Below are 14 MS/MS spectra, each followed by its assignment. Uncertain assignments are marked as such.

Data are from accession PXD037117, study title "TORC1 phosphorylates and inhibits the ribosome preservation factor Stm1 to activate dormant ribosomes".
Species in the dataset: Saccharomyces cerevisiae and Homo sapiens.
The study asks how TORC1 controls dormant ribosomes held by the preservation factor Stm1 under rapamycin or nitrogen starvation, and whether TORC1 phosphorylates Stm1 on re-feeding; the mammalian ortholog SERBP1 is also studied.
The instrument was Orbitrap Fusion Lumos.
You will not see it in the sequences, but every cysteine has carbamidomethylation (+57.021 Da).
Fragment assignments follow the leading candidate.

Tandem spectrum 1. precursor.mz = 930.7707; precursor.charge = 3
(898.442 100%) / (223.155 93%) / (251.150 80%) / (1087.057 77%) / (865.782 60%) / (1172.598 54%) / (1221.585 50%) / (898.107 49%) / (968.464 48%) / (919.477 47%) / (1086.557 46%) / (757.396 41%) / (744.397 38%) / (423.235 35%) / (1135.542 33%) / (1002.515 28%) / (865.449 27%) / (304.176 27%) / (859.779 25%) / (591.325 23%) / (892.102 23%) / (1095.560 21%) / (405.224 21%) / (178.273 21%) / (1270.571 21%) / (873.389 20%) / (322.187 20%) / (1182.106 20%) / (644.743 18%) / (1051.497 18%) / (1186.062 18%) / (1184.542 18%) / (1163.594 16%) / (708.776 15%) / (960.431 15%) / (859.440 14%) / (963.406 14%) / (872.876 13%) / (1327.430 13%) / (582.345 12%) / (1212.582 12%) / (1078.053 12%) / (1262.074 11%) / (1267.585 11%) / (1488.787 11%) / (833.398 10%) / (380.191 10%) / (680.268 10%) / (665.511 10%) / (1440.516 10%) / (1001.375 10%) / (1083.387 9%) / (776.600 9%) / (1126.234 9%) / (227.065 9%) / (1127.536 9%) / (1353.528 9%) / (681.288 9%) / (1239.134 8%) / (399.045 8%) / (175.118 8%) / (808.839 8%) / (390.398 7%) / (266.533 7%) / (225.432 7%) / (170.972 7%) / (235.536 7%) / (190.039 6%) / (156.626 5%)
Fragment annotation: no assignments
Peptide: unassigned

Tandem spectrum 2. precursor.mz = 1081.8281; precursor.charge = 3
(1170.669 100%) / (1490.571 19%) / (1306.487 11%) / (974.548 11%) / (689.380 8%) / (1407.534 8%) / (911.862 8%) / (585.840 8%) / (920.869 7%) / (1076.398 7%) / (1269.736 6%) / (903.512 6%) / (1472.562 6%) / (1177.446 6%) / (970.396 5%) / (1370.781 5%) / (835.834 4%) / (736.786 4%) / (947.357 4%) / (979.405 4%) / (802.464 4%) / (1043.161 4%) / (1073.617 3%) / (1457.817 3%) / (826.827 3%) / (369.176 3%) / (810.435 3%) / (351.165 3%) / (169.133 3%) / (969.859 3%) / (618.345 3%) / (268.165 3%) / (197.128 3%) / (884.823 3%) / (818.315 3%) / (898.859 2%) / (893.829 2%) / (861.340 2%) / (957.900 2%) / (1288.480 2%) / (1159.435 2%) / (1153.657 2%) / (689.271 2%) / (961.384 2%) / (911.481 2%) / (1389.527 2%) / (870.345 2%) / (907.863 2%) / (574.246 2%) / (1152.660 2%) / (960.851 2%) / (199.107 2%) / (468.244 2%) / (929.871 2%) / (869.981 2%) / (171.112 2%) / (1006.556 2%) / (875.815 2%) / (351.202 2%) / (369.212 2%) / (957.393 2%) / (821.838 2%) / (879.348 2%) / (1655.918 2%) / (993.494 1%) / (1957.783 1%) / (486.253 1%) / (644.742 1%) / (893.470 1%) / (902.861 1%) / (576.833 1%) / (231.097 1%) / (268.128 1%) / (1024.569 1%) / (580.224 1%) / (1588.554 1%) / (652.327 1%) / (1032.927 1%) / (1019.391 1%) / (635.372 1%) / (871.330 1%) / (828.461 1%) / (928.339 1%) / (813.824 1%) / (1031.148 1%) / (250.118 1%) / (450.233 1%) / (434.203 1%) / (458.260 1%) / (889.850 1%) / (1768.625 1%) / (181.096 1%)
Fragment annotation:
y5	618.345
y6	689.380
y7	802.464
y8	903.512
y9	974.548
y10	1073.617
y11	1170.669
y11^2	585.840
y12	1269.736
y12^2	635.372
y13	1370.781
y14	1457.817
y16	1655.918
y16^2	828.461
b6	574.246
b7	689.271
b8	818.315
b9	947.357
b10	1076.398
b11	1177.446
b12	1306.487
b13	1407.534
b14	1588.554
b16^2	893.829
y11-18	1152.660
y11-18^2	576.833
y17-98^2	869.981
b11-18	1159.435
b11-18^2	580.224
b12-18	1288.480
b12-18^2	644.742
b13-18	1389.527
b14-98	1490.571
b16-18	1768.625
b16-18^2	884.823
b17-18^2	928.339
internal VP-28	169.133
internal VA	171.112
internal PT-18	181.096
internal VP	197.128
internal PT	199.107
internal ET	231.097
internal PVA	268.165
internal PVAT	369.212
internal PTSTV	486.253
y11-18 iso1	1153.657
Peptide: KGSGEDDEEETETT(ph)PTSTVPVATIAQETLK
Match probability: 0.98
Elemental formula: C131H216N33O60P
Calculated monoisotopic mass: 3242.4603 Da

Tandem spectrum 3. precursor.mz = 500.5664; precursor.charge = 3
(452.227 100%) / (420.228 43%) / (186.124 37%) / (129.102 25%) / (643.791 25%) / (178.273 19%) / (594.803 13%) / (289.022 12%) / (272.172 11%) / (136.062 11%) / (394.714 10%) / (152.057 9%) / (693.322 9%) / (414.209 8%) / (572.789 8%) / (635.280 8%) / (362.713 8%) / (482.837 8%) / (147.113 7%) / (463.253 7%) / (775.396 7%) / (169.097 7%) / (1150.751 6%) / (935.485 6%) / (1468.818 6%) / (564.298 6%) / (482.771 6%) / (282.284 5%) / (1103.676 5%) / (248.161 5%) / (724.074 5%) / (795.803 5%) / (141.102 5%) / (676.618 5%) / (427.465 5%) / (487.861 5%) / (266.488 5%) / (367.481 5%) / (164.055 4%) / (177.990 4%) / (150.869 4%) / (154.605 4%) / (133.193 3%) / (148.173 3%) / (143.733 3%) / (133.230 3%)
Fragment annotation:
y1	147.113
y2	248.161
y4	463.253
y5	564.298
y7	775.396
y11^2	643.791
y12^2	693.322
y1-18	129.102
y11-98^2	594.803
y11-17^2	635.280
a2	186.124
Peptide: NVSRTS(ph)PNTTNTK
Match probability: 0.90
Competing matches: NVS(ph)RTSPNTTNTK, probability 0.05
These differ only in where the modification sits.
Elemental formula: C56H99N20O26P
Calculated monoisotopic mass: 1498.6777 Da

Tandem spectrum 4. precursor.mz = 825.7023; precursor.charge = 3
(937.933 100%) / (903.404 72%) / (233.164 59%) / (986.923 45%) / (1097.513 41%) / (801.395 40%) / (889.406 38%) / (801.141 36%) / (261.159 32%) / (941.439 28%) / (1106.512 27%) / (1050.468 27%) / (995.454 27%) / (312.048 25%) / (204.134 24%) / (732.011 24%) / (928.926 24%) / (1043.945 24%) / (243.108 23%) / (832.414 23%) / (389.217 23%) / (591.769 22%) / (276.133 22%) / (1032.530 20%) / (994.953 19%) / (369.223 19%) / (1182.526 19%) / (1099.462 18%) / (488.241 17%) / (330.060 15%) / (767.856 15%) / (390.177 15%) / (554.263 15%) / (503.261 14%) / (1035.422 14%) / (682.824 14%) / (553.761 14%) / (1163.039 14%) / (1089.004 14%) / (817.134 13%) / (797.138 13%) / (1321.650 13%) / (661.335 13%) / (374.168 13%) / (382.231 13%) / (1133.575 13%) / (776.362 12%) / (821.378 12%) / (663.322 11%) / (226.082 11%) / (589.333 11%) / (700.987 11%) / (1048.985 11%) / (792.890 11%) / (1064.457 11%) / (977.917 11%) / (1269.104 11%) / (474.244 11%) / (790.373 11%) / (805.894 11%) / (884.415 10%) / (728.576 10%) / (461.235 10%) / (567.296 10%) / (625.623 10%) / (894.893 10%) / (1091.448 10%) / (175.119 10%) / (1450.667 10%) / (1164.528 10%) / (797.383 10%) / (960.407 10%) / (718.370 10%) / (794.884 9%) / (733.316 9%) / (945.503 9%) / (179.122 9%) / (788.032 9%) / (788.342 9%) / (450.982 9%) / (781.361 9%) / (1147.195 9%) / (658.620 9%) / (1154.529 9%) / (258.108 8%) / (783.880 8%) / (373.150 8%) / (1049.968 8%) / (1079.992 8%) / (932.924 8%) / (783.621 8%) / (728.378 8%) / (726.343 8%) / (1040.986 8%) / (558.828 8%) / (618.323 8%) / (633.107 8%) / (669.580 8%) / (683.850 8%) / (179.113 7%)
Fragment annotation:
y2	204.134
y4	461.235
y5	589.333
y6	718.370
y7	832.414
y8	945.503
y9	1032.530
y10	1133.575
y10^2	567.296
y12	1321.650
y12^2	661.335
y14^2	790.373
y17^2	986.923
y18^2	1043.945
b2	261.159
b3	389.217
b4	503.261
y14-18^2	781.361
y16-98^2	889.406
y17-98^2	937.933
y17-18^2	977.917
y18-98^2	994.953
y18-17^2	1035.422
y19-17^2	1099.462
a2	233.164
internal FQN	390.177
y18-98^2 iso1	995.454
Peptide: IFQNPT(ph)DEESTTSLNEKQEGK
Match probability: 0.95
Elemental formula: C100H160N27O44P
Calculated monoisotopic mass: 2474.0850 Da

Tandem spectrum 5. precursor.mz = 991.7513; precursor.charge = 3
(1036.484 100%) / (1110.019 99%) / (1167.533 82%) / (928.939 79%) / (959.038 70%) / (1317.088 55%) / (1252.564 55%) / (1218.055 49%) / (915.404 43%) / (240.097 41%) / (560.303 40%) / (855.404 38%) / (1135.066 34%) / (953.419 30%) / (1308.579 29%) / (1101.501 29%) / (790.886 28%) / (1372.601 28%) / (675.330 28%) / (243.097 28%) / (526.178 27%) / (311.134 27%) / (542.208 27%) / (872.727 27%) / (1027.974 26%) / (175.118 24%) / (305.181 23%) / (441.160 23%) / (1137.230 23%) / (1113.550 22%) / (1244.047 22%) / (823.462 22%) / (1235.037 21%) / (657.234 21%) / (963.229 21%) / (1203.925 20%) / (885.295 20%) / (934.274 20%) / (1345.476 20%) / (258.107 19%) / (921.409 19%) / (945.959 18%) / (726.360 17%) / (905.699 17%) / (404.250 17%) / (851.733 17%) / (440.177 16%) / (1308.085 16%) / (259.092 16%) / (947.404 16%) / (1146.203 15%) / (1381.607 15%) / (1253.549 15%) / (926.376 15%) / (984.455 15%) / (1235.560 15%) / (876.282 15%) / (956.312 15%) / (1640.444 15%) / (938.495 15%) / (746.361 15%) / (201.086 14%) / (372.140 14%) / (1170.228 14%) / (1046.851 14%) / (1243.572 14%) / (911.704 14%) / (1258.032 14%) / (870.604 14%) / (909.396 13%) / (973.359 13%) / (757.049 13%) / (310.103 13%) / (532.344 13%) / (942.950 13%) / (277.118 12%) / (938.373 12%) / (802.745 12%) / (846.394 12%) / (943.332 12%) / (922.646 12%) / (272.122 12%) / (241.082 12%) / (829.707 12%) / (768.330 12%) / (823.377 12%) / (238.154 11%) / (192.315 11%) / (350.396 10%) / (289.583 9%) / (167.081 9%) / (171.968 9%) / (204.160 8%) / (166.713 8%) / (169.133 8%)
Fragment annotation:
y3	305.181
y4	404.250
y5	532.344
y7	823.462
y8	938.495
y12^2	726.360
y13^2	790.886
y14^2	855.404
y15^2	928.939
y17^2	1036.484
y18^2	1110.019
y19^2	1167.533
y20^2	1218.055
b2	243.097
b3	372.140
y14-18^2	846.394
y16-17^2	984.455
y17-17^2	1027.974
y18-17^2	1101.501
y21-98^2	1252.564
y22-98^2	1317.088
y23-98^2	1381.607
b4-98	441.160
b5-98	542.208
b6-98	657.234
internal EE-18	241.082
internal EE	259.092
internal FE	277.118
Peptide: (ac)-AEES(ph)TDFSQFEEERNNDQYKVSAK
Match probability: 0.95
Competing matches: (ac)-AEEST(ph)DFSQFEEERNNDQYKVSAK, probability 0.05
These differ only in where the modification sits.
Elemental formula: C122H182N33O52P
Calculated monoisotopic mass: 2972.2349 Da

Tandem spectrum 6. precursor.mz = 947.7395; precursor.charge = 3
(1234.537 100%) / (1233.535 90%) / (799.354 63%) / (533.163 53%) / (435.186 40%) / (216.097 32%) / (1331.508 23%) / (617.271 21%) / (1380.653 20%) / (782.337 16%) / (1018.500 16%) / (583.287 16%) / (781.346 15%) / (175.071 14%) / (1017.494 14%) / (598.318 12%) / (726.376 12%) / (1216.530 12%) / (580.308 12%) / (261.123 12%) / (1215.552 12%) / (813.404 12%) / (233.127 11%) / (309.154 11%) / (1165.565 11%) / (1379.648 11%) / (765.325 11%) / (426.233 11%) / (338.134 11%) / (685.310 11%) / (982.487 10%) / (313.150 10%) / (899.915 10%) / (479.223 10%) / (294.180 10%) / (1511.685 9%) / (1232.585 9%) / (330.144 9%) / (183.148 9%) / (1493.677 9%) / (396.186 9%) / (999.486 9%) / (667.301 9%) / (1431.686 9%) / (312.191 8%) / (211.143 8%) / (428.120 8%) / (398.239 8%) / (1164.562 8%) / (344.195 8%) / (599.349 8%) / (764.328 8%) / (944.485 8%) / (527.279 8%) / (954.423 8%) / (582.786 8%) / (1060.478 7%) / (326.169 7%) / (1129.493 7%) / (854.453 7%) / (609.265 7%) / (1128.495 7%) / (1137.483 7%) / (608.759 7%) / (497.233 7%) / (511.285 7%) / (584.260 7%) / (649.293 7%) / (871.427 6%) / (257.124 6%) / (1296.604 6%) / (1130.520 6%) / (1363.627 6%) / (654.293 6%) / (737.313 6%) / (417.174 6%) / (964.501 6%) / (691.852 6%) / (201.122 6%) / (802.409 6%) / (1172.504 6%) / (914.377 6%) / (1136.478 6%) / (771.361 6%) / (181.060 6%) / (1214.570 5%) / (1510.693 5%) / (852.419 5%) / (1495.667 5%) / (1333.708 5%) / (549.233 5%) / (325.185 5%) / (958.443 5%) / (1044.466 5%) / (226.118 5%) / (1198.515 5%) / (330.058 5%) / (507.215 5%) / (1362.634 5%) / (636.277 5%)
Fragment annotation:
y4	533.163
y12	1331.508
b2	216.097
b3	313.150
b4	426.233
b5	527.279
b6	598.318
b7	726.376
b8	813.404
b10	1017.494
b12	1232.585
b13	1379.648
b14	1510.693
y2-98	175.071
y3-98	338.134
y4-98	435.186
y5-98	549.233
y7-98	737.313
y11-98	1136.478
y12-98	1233.535
b6-18	580.308
b9-18	852.419
b10-18	999.486
b12-18	1214.570
b12-17	1215.552
b13-17	1362.634
b14-17	1493.677
a4	398.239
internal PLT-18	294.180
internal PPN	309.154
internal PLT	312.191
internal NPL	325.185
internal PPNS	396.186
internal PYS(ph)	428.120
internal PPNST	497.233
internal PLTAQ	511.285
internal PPNSTS	584.260
b10 iso1	1018.500
y11-98 iso1	1137.483
y12-98 iso1	1234.537
b13-17 iso1	1363.627
b14 iso1	1511.685
Peptide: TNPLTAQSGFSQFMPPNSTSTNPYS(ph)S
Match probability: 0.80
Competing matches: TNPLTAQSGFSQFMPPNSTSTNPYSS(ph), probability 0.15
These differ only in where the modification sits.

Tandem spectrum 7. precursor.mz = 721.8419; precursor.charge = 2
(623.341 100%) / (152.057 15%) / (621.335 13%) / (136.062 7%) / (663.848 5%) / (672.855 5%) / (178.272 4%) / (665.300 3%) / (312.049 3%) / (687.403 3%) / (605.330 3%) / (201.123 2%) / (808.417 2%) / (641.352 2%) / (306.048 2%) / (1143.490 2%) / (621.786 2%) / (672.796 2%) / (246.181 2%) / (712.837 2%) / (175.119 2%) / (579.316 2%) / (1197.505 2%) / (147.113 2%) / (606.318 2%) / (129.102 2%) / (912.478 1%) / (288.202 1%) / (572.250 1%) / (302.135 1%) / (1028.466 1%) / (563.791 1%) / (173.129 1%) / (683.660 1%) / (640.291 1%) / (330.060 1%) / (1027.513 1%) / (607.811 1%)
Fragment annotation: no assignments
Peptide: unassigned

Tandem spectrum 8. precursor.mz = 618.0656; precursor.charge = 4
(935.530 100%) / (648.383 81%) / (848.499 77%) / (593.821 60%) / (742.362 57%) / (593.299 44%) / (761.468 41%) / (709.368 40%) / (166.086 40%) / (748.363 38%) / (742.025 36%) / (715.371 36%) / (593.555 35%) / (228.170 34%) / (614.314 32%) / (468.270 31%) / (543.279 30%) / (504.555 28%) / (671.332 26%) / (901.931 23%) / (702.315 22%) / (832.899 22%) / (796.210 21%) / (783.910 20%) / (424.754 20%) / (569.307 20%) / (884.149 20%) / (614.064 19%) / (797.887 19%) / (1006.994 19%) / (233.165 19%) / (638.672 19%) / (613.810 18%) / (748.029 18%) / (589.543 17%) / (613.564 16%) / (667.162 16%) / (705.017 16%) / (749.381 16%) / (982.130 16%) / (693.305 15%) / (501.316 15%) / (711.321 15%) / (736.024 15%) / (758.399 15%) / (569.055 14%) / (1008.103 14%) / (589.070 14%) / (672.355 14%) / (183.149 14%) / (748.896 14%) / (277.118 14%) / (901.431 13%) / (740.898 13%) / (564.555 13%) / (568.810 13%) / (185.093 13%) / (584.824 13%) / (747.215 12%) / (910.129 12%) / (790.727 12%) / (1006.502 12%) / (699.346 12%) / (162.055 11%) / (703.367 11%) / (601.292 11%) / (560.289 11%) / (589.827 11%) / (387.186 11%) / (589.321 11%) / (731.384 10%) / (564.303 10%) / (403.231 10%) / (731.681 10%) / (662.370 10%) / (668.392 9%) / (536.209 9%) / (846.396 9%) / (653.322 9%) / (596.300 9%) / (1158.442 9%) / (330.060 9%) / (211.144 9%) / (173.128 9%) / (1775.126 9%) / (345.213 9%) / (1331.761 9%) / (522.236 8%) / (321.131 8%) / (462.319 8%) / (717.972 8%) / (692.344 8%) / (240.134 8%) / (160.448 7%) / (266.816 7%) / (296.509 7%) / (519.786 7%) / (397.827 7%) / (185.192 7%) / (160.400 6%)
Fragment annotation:
y3	345.213
y4	501.316
y5	648.383
y6	761.468
y7	848.499
y7^2	424.754
y8	935.530
y8^2	468.270
y12^2	662.370
y15^2	832.899
y16^2	901.431
y16^3	601.292
y18^2	1006.502
y18^3	671.332
y19^3	705.017
y20^3	748.029
y21^3	790.727
y21^4	593.299
b2	228.170
b6	668.392
b7^2	403.231
b13^2	711.321
y15-98^2	783.910
b2-17	211.144
b13-18^2	702.315
prec-18^4	613.564
prec-17^4	613.810
y21^4 iso1	593.555
prec-17^4 iso1	614.064
prec-17^4 iso2	614.314
y20^3 iso1	748.363
y16^2 iso1	901.931
y18^2 iso1	1006.994
Peptide: VKETPLHSSS(ph)STSLSSLFRPTK
Match probability: 0.35
Competing matches: VKETPLHS(ph)SSSTSLSSLFRPTK, probability 0.35; VKETPLHSS(ph)SSTSLSSLFRPTK, probability 0.20
These differ only in where the modification sits.

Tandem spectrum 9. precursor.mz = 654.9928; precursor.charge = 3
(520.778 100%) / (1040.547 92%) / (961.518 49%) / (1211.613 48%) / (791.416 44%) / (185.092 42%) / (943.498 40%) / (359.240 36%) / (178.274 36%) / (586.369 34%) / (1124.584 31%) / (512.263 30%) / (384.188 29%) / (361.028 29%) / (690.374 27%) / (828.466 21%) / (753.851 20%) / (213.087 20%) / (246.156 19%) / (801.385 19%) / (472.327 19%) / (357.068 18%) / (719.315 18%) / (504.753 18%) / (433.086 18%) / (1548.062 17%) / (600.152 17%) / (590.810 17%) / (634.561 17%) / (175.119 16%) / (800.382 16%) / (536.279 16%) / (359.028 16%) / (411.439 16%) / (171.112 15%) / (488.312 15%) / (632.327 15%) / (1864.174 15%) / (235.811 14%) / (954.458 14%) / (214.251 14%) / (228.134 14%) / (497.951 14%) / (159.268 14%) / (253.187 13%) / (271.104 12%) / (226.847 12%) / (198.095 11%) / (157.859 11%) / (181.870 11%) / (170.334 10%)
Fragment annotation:
y1	175.119
y2	246.156
y3	359.240
y4	472.327
y5	586.369
y7	828.466
y8	943.498
y9	1040.547
y9^2	520.778
y9-17^2	512.263
y11-98^2	590.810
b3-18	271.104
b4-18	384.188
Peptide: NSSIVALGT(ph)PDNQNILAR
Match probability: 0.40
Competing matches: NS(ph)SIVALGTPDNQNILAR, probability 0.35; NSS(ph)IVALGTPDNQNILAR, probability 0.20
These differ only in where the modification sits.

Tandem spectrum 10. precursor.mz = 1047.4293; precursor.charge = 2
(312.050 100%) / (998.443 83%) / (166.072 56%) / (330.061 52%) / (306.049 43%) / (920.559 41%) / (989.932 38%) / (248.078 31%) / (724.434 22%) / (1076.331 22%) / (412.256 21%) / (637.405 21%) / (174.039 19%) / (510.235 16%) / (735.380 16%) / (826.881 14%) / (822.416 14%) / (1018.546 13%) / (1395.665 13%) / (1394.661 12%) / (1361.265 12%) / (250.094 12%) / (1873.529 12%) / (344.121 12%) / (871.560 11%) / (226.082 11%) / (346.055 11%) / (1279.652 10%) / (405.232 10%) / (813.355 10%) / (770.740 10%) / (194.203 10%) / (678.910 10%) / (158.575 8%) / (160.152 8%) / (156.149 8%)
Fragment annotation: no assignments
Peptide: no peptide assigned

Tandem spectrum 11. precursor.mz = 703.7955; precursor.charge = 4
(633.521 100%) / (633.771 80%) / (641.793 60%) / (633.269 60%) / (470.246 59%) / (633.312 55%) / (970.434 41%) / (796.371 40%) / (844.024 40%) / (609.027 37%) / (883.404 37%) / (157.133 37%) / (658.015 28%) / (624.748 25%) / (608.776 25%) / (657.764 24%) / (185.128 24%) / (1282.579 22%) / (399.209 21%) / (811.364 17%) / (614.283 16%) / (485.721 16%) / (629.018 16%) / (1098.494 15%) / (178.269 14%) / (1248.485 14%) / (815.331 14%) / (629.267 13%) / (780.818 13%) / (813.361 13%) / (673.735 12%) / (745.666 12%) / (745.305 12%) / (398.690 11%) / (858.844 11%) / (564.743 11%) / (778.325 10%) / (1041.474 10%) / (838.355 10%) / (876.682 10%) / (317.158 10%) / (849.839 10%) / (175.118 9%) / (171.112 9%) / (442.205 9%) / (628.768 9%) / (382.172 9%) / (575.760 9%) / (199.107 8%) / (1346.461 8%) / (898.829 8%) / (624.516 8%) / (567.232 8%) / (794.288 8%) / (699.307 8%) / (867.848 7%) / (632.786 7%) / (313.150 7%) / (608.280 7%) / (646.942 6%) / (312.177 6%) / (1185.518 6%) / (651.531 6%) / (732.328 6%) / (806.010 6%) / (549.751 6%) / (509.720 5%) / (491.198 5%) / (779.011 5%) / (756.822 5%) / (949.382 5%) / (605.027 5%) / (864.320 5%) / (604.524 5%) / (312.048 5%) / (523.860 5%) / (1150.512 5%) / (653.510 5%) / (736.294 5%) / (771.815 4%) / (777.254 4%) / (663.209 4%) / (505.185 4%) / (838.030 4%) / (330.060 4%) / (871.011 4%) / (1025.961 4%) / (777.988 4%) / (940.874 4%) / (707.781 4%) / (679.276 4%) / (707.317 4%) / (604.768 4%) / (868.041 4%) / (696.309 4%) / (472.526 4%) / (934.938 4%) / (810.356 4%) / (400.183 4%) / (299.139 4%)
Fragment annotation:
y1	175.118
y2	312.177
y3	399.209
y4	470.246
y5	633.312
y5^2	317.158
y6	796.371
y6^2	398.690
y7	883.404
y7^2	442.205
y8	970.434
y8^2	485.721
y9	1041.474
y10	1098.494
y10^2	549.751
y11	1185.518
y12	1282.579
y12^2	641.793
y13^2	699.307
y14^2	756.822
y15^2	813.361
y25^3	876.682
y25^4	657.764
b2	185.128
y12-18^2	632.786
y21-98^2	1025.961
a2	157.133
internal PT-28	171.112
internal PT	199.107
internal PTN	313.150
internal PSGAS	400.183
y25^4 iso1	658.015
Peptide: LAPTNS(ph)GGS(ph)GGKLDDPSGASSYYASHR
Match probability: 0.65
Competing matches: LAPT(ph)NSGGS(ph)GGKLDDPSGASSYYASHR, probability 0.25; LAPT(ph)NS(ph)GGSGGKLDDPSGASSYYASHR, probability 0.05
These differ only in where the modification sits.

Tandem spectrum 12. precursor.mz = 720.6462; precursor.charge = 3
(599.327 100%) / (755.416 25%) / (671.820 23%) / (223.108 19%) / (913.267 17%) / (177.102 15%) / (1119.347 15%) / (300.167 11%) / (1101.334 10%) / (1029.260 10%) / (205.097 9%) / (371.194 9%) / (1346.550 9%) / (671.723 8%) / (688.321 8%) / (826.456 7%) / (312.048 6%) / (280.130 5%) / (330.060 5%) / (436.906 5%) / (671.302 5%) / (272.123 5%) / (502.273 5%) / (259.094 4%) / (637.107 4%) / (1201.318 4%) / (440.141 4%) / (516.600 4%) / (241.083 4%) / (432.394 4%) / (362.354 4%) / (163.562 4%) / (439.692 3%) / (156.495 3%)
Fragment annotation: no assignments
Peptide: no reliable match

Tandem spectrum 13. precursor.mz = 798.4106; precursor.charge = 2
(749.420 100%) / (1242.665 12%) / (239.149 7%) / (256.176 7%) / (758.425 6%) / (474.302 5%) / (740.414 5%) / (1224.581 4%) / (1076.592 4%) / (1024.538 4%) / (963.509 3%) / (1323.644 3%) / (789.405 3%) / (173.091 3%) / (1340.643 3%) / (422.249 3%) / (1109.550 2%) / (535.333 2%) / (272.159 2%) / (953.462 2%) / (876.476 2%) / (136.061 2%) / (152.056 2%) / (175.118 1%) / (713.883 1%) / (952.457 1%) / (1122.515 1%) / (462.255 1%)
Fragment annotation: no assignments
Peptide: no confident match

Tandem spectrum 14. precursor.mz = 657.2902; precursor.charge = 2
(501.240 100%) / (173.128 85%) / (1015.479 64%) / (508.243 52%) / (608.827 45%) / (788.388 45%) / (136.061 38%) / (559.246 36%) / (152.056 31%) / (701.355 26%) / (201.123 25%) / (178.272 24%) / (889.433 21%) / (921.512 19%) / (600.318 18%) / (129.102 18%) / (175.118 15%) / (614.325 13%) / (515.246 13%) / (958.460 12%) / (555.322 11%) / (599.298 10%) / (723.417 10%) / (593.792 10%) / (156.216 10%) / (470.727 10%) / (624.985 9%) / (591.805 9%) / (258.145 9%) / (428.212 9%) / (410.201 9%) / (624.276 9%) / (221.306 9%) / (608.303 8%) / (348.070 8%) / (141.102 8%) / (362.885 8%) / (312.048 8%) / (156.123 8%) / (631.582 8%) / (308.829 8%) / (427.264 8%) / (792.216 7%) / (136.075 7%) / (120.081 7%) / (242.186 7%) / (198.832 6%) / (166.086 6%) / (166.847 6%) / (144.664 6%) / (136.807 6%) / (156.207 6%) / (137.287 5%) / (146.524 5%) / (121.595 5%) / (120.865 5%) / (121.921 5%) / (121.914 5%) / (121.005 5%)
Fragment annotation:
y1	175.118
y4	501.240
y5	614.325
y6	701.355
y7	788.388
y8	889.433
b2	201.123
b3	258.145
y9-98	958.460
y10-98	1015.479
y10-98^2	508.243
b5-98	428.212
b6-98	515.246
a2	173.128
prec-98^2	608.303
Peptide: SLGS(ph)TSSLPNDR
Match probability: 0.98
Elemental formula: C49H85N16O24P
Calculated monoisotopic mass: 1312.5660 Da